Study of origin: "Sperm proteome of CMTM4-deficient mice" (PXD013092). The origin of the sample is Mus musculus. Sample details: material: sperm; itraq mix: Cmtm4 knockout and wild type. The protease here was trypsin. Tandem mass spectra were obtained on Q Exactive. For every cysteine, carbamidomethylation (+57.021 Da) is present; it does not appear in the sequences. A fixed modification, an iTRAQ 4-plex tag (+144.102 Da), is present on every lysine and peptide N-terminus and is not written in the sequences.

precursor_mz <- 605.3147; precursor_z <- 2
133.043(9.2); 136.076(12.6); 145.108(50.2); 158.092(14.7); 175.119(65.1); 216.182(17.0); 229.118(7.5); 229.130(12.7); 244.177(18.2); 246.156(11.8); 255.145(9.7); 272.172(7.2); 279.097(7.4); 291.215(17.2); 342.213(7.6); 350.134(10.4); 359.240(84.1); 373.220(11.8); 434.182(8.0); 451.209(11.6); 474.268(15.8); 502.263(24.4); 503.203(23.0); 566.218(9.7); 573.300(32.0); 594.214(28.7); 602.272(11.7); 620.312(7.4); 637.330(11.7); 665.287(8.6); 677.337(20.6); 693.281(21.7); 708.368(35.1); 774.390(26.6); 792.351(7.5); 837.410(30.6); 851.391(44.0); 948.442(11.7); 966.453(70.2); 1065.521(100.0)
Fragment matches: 175.12: y(1); 246.16: y(2); 359.24: y(3); 474.27: y(4); 637.33: y(5); 708.37: y(6); 837.41: y(7); 966.45: y(8); 244.18: b(1); 373.22: b(2); 502.26: b(3); 573.30: b(4); 851.39: b(6); 158.09: y(1)-NH3; 229.13: y(2)-NH3; 342.21: y(3)-NH3; 948.44: y(8)-H2O; 216.18: a(1); 229.12: internal DL; 279.10: internal YD; 350.13: internal AYD; 136.08: Imm-Y; 145.11: cleaved tag
Candidate peptides:
  VEEAYDLAR 99%
PTMs: only the fixed ones | Molecular formula: C50[13C]3H84N13[15N]O18 | Precursor error: -0.9 ppm | Intensity explained: 65% | Bonds covered: 8 of 8 | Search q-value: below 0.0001 | Protein match: Proteasome subunit beta type-5 (Psmb5, O55234) | Observed mass: 1208.615 Da | Residues the ladder does not order: none